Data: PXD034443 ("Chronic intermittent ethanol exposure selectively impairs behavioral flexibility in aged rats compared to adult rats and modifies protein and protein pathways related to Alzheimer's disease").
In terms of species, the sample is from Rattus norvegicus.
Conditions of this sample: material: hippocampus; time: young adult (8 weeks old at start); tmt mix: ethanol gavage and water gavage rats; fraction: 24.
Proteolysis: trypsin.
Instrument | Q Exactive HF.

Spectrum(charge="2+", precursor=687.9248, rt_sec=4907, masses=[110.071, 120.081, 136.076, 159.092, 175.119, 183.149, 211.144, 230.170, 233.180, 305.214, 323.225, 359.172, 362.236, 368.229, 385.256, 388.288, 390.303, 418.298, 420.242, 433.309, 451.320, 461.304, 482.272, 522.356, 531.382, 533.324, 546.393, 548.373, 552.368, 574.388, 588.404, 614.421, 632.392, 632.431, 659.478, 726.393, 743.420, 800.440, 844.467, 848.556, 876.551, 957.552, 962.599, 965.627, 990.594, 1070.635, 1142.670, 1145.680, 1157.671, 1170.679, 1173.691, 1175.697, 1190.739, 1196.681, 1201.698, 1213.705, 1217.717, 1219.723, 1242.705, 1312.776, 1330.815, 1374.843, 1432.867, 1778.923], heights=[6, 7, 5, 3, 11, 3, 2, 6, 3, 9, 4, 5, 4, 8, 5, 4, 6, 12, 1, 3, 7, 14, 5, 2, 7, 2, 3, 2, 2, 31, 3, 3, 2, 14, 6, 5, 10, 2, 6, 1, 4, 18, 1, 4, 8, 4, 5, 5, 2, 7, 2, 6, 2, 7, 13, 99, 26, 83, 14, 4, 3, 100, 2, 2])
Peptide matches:
  (+304.21)-ILTPFNPIR | 70%
  (+304.21)-ILTPFNPLR | 30%
Neutral mass: 1373.835 Da
Labelled peaks, assuming the first: F immonium = 120.08, y1 = 175.12, intact tag = 305.21, int PFN = 359.17, y3-NH3 = 368.23, y3 = 385.26, a1 = 390.30, b1 = 418.30, y4-NH3 = 482.27, b2 = 531.38, b3-H2O = 614.42, b3 = 632.43, y6-NH3 = 726.39, y6 = 743.42, y7 = 844.47, a5 = 848.56, b5 = 876.55, y8 = 957.55, a6 = 962.60, b6 = 990.59, prec = 1374.84